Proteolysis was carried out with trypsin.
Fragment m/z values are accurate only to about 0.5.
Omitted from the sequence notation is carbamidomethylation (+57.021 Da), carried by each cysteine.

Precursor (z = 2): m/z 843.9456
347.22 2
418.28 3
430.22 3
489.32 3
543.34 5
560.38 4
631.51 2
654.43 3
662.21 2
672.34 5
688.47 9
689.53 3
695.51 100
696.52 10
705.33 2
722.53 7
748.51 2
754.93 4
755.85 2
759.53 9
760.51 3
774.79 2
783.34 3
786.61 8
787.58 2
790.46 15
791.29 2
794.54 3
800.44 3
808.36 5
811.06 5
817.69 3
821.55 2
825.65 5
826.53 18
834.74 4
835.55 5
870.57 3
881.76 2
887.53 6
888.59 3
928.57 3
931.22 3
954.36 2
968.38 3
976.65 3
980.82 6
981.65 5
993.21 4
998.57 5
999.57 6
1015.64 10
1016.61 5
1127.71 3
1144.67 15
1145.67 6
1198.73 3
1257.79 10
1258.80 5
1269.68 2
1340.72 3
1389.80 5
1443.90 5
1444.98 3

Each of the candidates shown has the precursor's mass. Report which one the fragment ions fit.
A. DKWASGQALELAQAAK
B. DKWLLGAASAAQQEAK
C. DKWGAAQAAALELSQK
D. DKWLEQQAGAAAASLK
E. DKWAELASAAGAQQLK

Option: D; peptide: DKWLEQQAGAAAASLK. Matched b and y ions per candidate: 6 for A, 9 for B, 5 for C, 24 for D and 5 for E.

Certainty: 99%
Peak annotations:
- 347.22: y3
- 418.28: y4
- 489.32: y5
- 560.38: y6
- 631.51: y7
- 688.47: y8
- 759.53: y9
- 887.53: y10
- 1015.64: y11
- 1144.67: y12
- 1257.79: y13
- 1443.90: y14
- 722.53: y14++
- 786.61: y15++
- 430.22: b3
- 672.34: b5
- 800.44: b6
- 928.57: b7
- 999.57: b8
- 1198.73: b11
- 1269.68: b12
- 1340.72: b13
- 870.57: y10-NH3
- 998.57: y11-NH3
- 654.43: b5-H2O
- 783.34: b6-NH3
- 689.53: y8 iso1
- 760.51: y9 iso1
- 888.59: y10 iso1
- 1016.61: y11 iso1
- 1145.67: y12 iso1
- 1258.80: y13 iso1
- 1444.98: y14 iso1